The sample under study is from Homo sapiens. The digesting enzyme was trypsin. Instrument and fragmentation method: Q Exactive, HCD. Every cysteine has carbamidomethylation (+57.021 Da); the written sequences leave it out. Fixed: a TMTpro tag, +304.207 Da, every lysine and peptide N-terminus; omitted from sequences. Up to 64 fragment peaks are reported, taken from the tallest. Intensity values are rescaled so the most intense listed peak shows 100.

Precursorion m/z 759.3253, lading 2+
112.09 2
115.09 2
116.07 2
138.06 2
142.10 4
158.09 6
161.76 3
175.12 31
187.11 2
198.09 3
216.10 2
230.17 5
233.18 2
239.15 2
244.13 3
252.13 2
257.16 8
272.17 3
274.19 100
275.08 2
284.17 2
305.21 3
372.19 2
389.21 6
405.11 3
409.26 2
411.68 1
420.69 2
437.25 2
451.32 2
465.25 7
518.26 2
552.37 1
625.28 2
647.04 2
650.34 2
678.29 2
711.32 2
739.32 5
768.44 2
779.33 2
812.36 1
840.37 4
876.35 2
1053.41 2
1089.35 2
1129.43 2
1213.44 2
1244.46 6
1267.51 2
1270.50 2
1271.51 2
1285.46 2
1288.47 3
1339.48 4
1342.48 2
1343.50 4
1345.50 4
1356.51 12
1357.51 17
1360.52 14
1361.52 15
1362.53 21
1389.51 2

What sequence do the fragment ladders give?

The precursor at m/z 759.3253, charge 2+, has a neutral mass of 1516.636 Da.

y fragments, read from the C-terminus, starting with one water and one proton (19.018):
y1 175.12: +156.10 = R
y2 274.19: +99.07 = V
y3 389.21: +115.02 = D
y4 518.26: +129.05 = E
y5 678.29: +160.03 = C(+57.02)
y6 779.33: +101.04 = T
y8 1053.41: +274.08 = possibly C(+57.02) + N (order not shown)
Subtracting the last y ion from MH+: 464.23 = C(+57.02) with the terminal +304.21

b ladder as read from the N-terminus, with a proton (1.007) as the base:
b1 465.25: +464.24 = C(+57.02) with the terminal +304.21
b2 625.28: +160.03 = C(+57.02)
b3 739.32: +114.04 = N
b4 840.37: +101.05 = T
b6 1129.43: +289.06 = possibly C(+57.02) + E (order not shown)
b7 1244.46: +115.03 = D
Difference between MH+ less water and the last b ion: 255.17 = possibly R + V (order not shown)

Match = CCNTCEDVR, mass (calc.) = 1516.639 Da.

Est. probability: 0.99
Identified fragments: 112.09 = Imm-R-17, 158.09 = y1-17, 175.12 = y1, 198.09 = int(NT-18), 216.10 = int(NT), 257.16 = y2-17, 274.19 = y2, 275.08 = int(CN), 305.21 = cleaved tag, 372.19 = y3-17, 389.21 = y3, 405.11 = int(CED), 437.25 = a1, 465.25 = b1, 518.26 = y4, 625.28 = b2, 678.29 = y5, 711.32 = a3, 739.32 = b3, 779.33 = y6, 840.37 = b4, 876.35 = y7-17, 1053.41 = y8, 1129.43 = b6, 1244.46 = b7